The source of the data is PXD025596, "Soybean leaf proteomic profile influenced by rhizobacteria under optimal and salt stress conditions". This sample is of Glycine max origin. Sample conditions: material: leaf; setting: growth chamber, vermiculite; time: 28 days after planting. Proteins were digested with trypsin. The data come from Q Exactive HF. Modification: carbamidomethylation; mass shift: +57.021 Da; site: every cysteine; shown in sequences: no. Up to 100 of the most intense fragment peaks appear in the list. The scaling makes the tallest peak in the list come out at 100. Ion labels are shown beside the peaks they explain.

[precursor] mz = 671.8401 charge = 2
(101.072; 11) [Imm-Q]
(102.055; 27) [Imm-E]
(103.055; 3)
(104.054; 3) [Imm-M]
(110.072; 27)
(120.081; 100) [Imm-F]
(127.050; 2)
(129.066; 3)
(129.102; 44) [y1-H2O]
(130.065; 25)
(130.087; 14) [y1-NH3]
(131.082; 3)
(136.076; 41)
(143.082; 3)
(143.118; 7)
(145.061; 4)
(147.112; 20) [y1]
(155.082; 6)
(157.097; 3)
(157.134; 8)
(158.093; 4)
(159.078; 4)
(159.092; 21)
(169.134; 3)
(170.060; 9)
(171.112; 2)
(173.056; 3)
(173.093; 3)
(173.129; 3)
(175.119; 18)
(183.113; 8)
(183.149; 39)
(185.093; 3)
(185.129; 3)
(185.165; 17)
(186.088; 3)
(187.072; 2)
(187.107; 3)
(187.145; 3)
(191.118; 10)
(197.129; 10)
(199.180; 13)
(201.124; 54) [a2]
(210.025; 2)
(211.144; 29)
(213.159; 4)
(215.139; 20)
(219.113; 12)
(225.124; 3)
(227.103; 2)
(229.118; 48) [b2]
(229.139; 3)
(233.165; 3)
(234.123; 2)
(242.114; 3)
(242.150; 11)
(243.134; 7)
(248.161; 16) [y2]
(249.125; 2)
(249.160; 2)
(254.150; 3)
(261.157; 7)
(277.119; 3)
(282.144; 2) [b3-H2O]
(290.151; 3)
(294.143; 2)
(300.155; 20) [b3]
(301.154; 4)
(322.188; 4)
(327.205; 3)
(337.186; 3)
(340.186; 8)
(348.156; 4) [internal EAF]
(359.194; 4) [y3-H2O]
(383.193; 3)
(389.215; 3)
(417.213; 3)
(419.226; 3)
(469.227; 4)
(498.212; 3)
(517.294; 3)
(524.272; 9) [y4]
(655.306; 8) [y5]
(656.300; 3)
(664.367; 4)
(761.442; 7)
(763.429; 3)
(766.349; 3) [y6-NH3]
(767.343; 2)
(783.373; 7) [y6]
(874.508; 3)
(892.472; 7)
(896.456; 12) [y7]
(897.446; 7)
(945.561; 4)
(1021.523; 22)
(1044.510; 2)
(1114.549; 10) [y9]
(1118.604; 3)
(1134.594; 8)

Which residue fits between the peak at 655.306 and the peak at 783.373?
Spacing 128.067 -> glutamine (Q), residue mass 128.059.

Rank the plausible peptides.
#1 VEAFLQMFETK [0.99]

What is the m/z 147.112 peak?
At m/z 147.112: y1, corresponding to the last residue (K), charge 1+.

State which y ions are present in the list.
y1, y2, y4, y5, y6, y7 and y9.

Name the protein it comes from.
Insulin-degrading enzyme-like 1, peroxisomal (LOC100804856, K7KEW2), residues 823 to 833 (not unique: other genes encoding it, 1).